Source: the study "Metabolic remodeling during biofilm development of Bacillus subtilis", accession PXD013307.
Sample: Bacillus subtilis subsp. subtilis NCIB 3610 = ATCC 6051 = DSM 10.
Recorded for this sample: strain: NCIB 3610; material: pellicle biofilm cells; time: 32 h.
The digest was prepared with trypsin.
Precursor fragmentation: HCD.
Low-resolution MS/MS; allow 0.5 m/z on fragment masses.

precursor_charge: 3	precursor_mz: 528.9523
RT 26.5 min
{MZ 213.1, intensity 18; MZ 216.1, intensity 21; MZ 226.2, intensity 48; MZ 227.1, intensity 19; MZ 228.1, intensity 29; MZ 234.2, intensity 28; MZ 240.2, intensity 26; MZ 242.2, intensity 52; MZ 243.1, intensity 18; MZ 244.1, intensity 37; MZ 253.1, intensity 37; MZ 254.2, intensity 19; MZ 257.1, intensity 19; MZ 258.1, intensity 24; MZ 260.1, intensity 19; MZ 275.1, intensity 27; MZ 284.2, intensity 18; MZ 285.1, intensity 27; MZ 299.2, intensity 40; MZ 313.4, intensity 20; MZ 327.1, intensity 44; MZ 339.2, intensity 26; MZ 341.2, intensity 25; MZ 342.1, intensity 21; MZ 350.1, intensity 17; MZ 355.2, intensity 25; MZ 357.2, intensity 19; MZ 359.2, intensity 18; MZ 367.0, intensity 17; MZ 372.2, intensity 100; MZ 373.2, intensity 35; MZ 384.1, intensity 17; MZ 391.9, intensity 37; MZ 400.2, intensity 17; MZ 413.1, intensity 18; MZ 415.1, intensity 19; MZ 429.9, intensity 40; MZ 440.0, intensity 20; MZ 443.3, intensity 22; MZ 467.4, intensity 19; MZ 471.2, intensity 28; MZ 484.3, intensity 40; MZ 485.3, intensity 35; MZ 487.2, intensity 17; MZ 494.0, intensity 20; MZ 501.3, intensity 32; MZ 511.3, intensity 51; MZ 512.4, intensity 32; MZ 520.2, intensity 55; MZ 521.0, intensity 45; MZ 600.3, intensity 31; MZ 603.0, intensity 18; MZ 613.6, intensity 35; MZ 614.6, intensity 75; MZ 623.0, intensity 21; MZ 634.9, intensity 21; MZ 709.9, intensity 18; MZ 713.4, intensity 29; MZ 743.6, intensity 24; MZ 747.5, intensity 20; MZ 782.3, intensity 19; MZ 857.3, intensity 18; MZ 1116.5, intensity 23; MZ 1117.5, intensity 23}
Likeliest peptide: VAAVQMEDQQLPKK
Match confidence: high, 99%
Close rivals: nothing close
Mass error: +0.6 ppm
Cleavages seen: 9 of 13
Protein's organism: Bacillus subtilis
Order not shown by the fragments: E7-Q9
Ion assignments:
- b(3), 242.2
- y(2)-NH3, 258.1
- y(2), 275.1
- b(4), 341.2
- y(3)-NH3, 355.2
- y(3), 372.2
- y(3) M+1, 373.2
- y(4), 485.3
- b(9)^2+, 487.2
- b(6), 600.3
- y(10)^2+, 623.0
- y(13)^2+, 743.6
- y(9), 1116.5